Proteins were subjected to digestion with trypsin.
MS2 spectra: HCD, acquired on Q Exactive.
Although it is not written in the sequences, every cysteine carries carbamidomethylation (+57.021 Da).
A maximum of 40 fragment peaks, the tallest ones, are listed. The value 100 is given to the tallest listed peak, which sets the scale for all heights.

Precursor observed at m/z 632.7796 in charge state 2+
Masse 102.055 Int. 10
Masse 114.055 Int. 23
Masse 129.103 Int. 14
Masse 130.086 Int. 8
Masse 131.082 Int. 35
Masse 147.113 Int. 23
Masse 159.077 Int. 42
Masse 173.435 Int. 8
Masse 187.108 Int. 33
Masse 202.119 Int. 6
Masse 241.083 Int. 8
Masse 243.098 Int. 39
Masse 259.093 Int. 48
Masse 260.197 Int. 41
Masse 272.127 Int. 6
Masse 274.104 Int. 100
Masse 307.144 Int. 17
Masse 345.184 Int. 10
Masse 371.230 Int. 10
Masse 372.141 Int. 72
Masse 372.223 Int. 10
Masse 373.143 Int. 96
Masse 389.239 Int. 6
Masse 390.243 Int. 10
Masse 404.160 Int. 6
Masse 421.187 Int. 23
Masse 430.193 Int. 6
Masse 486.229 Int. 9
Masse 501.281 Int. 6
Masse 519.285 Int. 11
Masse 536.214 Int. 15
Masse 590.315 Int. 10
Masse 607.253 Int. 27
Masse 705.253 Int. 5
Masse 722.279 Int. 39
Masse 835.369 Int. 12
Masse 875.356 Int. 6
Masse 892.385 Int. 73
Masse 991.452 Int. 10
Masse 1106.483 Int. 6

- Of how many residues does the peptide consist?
  A total of 12 residues.

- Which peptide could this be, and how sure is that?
  SADVGLDADNCK
Confidence in the match: 99%
Alternative assignments: n/a

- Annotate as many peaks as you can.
  y1-H2O 129.10
y1-NH3 130.09
a2 131.08
y1 147.11
b2 159.08
internal DVG 272.13
b3 274.10
y2 307.14
y3-NH3 404.16
y3 421.19
b5 430.19
y4 536.21
y5 607.25
y6-NH3 705.25
y6 722.28
y7 835.37
y8-NH3 875.36
y8 892.39
y9 991.45
y10 1106.48

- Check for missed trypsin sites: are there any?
  Missed sites: 0.